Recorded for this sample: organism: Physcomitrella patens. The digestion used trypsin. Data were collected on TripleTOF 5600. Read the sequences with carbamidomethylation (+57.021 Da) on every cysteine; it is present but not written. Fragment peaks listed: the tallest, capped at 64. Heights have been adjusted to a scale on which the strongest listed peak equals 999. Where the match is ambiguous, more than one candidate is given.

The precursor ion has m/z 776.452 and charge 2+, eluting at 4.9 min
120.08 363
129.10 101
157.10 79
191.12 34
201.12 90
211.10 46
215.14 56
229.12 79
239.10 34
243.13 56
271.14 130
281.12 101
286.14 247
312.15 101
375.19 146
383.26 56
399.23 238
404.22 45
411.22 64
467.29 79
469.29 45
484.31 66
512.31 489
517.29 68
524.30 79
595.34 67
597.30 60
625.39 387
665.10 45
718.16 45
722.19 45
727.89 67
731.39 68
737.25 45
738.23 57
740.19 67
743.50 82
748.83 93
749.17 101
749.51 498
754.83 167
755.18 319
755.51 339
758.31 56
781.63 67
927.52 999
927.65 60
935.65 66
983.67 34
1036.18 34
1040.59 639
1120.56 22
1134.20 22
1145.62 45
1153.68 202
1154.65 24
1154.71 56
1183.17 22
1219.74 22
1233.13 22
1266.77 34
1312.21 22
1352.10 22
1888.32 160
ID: GVELILPVDVIAADK
Certainty: almost certain
Close rivals: none in contention
Modifications: none
Formula: C71H122N16O22
Share of listed intensity explained: 48%
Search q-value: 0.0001
Precursor neutral mass: 1550.889 Da
Peak annotations: 129.10 = a2, 157.10 = b2, 201.12 = internal VE-CO, 229.12 = internal VE, 243.13 = internal EL, 286.14 = b3, 399.23 = b4, 411.22 = internal PVDV, 512.31 = b5, 517.29 = y5, 625.39 = b6, 731.39 = y7, 927.52 = y9, 1040.59 = y10, 1153.68 = y11, 1219.74 = b12, 1266.77 = y12